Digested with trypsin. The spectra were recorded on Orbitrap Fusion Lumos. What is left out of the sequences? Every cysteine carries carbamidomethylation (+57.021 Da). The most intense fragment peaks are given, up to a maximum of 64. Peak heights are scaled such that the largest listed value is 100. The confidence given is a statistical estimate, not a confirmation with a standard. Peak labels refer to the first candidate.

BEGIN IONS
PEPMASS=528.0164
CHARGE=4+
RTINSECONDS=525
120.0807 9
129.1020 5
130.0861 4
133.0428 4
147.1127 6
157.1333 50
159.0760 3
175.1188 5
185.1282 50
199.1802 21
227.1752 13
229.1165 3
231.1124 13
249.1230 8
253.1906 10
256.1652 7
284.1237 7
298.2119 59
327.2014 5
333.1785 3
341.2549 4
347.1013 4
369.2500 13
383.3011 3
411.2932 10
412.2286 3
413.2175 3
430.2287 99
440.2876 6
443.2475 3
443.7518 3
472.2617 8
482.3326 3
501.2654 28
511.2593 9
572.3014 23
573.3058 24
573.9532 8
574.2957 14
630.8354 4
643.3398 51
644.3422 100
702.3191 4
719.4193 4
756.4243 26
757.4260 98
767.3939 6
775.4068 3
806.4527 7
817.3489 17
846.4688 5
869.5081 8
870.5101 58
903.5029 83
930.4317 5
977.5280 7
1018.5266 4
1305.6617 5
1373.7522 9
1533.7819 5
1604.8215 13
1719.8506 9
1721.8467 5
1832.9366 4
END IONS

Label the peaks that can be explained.
  147.1127 y1 +K
  719.4193 y6
  806.4527 y7 +S
  903.5029 y8 +P
  1018.5266 y9 +D
  630.8354 y11^2 +NK
  1373.7522 y12 +L
  1533.7819 y13 +C
  767.3939 y13^2
  1604.8215 y14 +A
  1719.8506 y15 +D
  573.9532 y15^3
  1832.9366 y16 +I
  129.1020 y1-H2O
  130.0861 y1-NH3
  443.2475 y8-H2O^2
  249.1230 a2
  120.0807 F immonium
  133.0428 C(cam) immonium
  443.7518 y8-H2O^2 13C

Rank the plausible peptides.
EFIDACLNKDPSFRPTAK
Match probability: 99%
Alternatives: none in contention

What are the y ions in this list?
y1, y6, y7, y8, y9, y11, y12, y13, y14, y15 and y16.

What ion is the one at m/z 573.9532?
Peak m/z 573.9532 -> y15^3: the last 15 residues (DACLNKDPSFRPTAK), charge 3+.

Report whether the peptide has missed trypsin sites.
The missed-cleavage count is 1, with no cut after K9.